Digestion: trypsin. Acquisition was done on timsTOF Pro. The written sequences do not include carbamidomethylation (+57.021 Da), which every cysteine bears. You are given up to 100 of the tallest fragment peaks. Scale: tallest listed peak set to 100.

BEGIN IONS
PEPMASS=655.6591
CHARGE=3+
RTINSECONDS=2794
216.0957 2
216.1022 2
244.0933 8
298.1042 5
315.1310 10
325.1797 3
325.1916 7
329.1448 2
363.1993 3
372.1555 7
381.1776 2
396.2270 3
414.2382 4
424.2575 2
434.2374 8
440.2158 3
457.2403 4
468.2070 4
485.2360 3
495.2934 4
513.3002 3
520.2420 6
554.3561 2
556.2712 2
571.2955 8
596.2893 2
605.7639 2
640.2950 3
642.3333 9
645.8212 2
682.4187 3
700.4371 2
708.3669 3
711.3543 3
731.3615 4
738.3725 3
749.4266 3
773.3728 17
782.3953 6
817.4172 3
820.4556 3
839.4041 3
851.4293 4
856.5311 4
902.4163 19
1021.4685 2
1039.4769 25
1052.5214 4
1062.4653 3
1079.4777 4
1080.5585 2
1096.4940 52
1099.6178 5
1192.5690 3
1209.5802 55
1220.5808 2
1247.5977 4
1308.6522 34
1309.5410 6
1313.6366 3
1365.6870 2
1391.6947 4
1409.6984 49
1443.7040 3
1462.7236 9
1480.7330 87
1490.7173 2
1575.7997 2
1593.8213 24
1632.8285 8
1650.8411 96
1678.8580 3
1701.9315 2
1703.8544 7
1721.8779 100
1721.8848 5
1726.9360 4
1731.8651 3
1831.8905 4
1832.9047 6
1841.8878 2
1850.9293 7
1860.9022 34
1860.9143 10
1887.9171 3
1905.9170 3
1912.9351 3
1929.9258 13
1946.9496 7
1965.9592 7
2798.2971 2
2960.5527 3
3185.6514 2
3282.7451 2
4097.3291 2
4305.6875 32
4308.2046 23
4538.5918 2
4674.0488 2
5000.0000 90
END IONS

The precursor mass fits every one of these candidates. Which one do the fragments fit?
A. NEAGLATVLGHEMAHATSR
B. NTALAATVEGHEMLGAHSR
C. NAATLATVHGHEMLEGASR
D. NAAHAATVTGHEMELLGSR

Answer A: NEAGLATVLGHEMAHATSR.

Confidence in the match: 0.99
Fragment annotation:
mz,ion
363.1993,y3
434.2374,y4
571.2955,y5
642.3333,y6
773.3728,y7
902.4163,y8
1039.4769,y9
520.2420,y9^2+
1096.4940,y10
1209.5802,y11
1308.6522,y12
1409.6984,y13
1480.7330,y14
1593.8213,y15
1650.8411,y16
1721.8779,y17
1850.9293,y18
244.0933,b2
315.1310,b3
372.1555,b4
485.2360,b5
556.2712,b6
1021.4685,y9-H2O
1079.4777,y10-NH3
596.2893,y11-H2O^2+
645.8212,y12-H2O^2+
1391.6947,y13-H2O
1462.7236,y14-H2O
1575.7997,y15-H2O
1632.8285,y16-H2O
817.4172,y16-NH3^2+
1703.8544,y17-H2O
1832.9047,y18-H2O
298.1042,b3-NH3
468.2070,b5-NH3
640.2950,b7-NH3
738.3725,b8-H2O
216.0957,a2
457.2403,a5